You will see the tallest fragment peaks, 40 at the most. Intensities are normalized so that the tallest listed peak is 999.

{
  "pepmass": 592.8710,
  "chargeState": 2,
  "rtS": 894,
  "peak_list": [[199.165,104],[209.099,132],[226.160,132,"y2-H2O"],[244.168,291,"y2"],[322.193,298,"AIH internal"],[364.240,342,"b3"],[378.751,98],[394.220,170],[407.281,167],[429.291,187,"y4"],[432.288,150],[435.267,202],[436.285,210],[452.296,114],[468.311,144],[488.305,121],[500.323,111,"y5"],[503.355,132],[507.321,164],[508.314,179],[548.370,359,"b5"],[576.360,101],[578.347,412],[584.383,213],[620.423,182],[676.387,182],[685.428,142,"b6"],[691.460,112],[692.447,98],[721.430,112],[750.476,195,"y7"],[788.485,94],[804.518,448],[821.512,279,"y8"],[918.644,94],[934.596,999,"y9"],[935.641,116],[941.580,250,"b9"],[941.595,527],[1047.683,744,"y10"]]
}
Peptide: HLIAIHAGKPK (secure)
PTMs: none
Error: +7.2 ppm
Bonds covered: 8 of 10
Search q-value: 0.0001

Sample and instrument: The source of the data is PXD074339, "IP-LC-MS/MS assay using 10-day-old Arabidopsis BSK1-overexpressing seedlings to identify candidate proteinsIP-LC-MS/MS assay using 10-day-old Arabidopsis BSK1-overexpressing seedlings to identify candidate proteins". This sample is of Arabidopsis thaliana origin. Cleaved with trypsin. Note that the data were acquired on timsTOF Pro with CID fragmentation.